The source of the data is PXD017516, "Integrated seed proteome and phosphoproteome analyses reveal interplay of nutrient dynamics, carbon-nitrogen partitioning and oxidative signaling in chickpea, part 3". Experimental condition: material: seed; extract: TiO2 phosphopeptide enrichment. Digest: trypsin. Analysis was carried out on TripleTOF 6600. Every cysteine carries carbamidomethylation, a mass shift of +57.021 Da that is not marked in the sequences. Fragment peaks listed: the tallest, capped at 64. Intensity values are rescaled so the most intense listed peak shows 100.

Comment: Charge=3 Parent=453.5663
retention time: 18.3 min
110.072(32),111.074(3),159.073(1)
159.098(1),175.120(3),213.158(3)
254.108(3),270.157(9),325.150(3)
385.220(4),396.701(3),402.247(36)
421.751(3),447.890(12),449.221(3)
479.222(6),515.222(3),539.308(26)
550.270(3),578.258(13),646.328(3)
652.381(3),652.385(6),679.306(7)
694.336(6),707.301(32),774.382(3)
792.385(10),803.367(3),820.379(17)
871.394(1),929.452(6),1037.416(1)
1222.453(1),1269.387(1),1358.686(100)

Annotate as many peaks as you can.
m/z 1358.686: precursor
m/z 402.247: y3
m/z 110.072: imm(H)
m/z 707.301: b5
m/z 539.308: y4
m/z 820.379: b6
m/z 578.258: b4
m/z 447.890: precursor-NH3(3+)
m/z 792.385: a6
m/z 270.157: y4(2+)
m/z 679.306: a5
m/z 479.222: b7(2+)
m/z 652.385: y5
m/z 385.220: y3-NH3
m/z 803.367: b6-NH3
m/z 111.074: imm(H) M+1
m/z 175.120: y1
m/z 449.221: b3

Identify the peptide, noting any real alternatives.
YREEELHNLR
ID confidence: 0.99

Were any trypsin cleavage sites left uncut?
Yes; the enzyme missed 1, after R2.

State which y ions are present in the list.
y1, y3, y4 and y5.

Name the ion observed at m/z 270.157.
The signal at m/z 270.157 corresponds to y4(2+), namely the last 4 residues (HNLR), charge 2+.

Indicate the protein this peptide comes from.
Lipoxygenase (LOC101491283, A0A1S2XBN2), residues 182 to 191; number of other genes with the same peptide: 1.